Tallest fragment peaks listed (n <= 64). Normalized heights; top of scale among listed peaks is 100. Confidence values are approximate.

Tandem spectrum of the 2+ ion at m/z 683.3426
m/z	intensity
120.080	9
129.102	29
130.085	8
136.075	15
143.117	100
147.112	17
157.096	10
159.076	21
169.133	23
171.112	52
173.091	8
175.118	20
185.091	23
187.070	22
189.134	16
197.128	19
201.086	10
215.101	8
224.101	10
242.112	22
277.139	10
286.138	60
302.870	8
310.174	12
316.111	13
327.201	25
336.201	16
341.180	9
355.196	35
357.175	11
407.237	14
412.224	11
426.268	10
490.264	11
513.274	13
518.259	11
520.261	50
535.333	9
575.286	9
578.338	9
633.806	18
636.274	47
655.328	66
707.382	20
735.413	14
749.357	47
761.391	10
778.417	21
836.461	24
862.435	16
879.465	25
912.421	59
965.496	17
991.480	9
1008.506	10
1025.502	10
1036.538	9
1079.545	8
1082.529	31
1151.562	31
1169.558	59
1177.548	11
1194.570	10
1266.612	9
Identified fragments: 136.075 [immonium Y]; 169.133 [a(2)]; 175.118 [y(1)]; 197.128 [b(2)]; 224.101 [internal PSG-18]; 242.112 [internal PSG]; 341.180 [b(4)]; 355.196 [internal PSGL]; 518.259 [internal PSGLY]; 633.806 [y(11)^2]; 636.274 [y(5)]; 749.357 [y(6)]; 912.421 [y(7)]; 1025.502 [y(8)]; 1082.529 [y(9)]; 1169.558 [y(10)]; 1266.612 [y(11)]
Best match: VPSGLYLGTC(pam)ER (medium, 70%)

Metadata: Sample species: Mus musculus. Co-immunoprecipitation proteomics from mouse hearts to examine interaction partners of BCKDH complex component DBT and of MCCA in wild type versus mitolnc-deficient mice. Specific antibody pull-downs are compared with IgG control pull-downs, with three biological replicates per group, each analysed as several runs. Recorded for this sample: genotype: wild type; treatment: anti-DBT antibody pull-down. Protein digestion was performed with trypsin. Data were collected with HCD fragmentation on Q Exactive.